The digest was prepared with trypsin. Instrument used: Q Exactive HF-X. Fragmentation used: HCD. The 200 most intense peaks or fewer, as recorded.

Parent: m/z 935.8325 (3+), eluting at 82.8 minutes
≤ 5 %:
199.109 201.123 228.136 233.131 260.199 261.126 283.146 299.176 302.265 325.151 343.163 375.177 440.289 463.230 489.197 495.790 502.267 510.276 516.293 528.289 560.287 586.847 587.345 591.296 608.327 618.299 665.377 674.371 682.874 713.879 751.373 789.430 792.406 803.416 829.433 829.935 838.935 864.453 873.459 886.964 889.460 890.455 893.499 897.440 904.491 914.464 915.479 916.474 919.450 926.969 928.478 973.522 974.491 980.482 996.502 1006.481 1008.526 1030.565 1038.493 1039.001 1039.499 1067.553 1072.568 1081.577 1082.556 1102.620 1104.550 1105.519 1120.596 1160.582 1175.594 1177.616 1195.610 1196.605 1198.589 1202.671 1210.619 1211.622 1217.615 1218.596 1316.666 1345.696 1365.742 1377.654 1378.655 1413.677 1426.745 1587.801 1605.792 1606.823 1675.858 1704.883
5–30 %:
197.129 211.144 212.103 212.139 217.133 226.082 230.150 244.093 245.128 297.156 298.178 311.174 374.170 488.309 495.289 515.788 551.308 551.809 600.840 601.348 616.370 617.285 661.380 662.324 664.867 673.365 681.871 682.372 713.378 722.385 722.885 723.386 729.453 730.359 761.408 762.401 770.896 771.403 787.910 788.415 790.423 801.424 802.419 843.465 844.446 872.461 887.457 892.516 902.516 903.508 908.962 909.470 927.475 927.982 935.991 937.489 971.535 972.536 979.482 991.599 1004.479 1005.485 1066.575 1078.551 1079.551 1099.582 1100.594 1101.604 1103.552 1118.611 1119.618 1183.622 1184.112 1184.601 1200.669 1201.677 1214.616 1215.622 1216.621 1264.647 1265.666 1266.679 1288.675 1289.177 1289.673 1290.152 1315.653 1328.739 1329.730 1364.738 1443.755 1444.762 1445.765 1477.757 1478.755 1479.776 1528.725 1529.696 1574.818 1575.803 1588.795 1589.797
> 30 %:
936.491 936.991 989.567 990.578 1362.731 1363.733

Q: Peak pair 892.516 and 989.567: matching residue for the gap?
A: The residue matching the gap of 97.051 is proline (P), residue mass 97.053.

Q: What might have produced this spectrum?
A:
1. KTPLPDHIQAVQDPFEPYLQDIIK, confident, 99%

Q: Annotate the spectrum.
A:
989.567 → y8
990.578 → y8 iso1
1362.731 → y11
1363.733 → y11 iso1
244.093 → int QD
1443.755 → b13
374.170 → int PFE
1118.611 → y9
1265.666 → y10
1364.738 → y11 iso2
1444.762 → b13 iso1
551.308 → b10^2
1264.647 → b22-18^2
1477.757 → y12
1200.669 → b11
722.385 → b13^2
245.128 → int PF
681.871 → y11^2
1478.755 → y12 iso1
1289.673 → y22^2 iso2
673.365 → y11-17^2
217.133 → int PF-28
1289.177 → y22^2 iso1
1119.618 → y9 iso1
551.809 → b10^2 iso1
682.372 → y11^2 iso1
722.885 → b13^2 iso1
230.150 → b2
909.470 → b16^2 iso1
902.516 → b8
1101.604 → b10
1100.594 → y9-18
616.370 → y5
1588.795 → y13-17
1288.675 → y22^2
600.840 → b11^2
908.962 → b16^2
1201.677 → b11 iso1
729.453 → y6
844.446 → b15^2
1183.622 → y20^2
1589.797 → y13-17 iso1
1266.679 → y10 iso1
1445.765 → b13 iso2
495.289 → y8^2
212.139 → b2-18
662.324 → int PDHIQA
892.516 → y7
211.144 → int PL
515.788 → b9^2
1328.739 → b12
771.403 → b7-18
713.378 → b13-18^2
762.401 → b14-17^2
664.867 → b12^2
488.309 → y4
723.386 → b13^2 iso2
516.293 → b9^2 iso1
343.163 → int VQD
489.197 → int DPFE
495.790 → y8^2 iso1
713.879 → b13-18^2 iso1
1030.565 → b9
260.199 → y2
261.126 → int PY
199.109 → int TP
789.430 → b7
1587.801 → y13-18
1365.742 → y11 iso3
682.874 → y11^2 iso2
560.287 → int PLPDH
375.177 → int PFE iso1
1704.883 → y14
440.289 → b4
228.136 → int VQ
1202.671 → b11 iso2
233.131 → int PY-28
502.267 → int PYLQ
463.230 → int LPDH
1426.745 → b13-17
1345.696 → y11-17

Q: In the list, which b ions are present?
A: b2, b4, b7, b8, b9, b10, b11, b12, b13, b15 and b16.

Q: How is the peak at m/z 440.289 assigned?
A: That's b4 at m/z 440.289, in other words the first 4 residues (KTPL), charge 1+.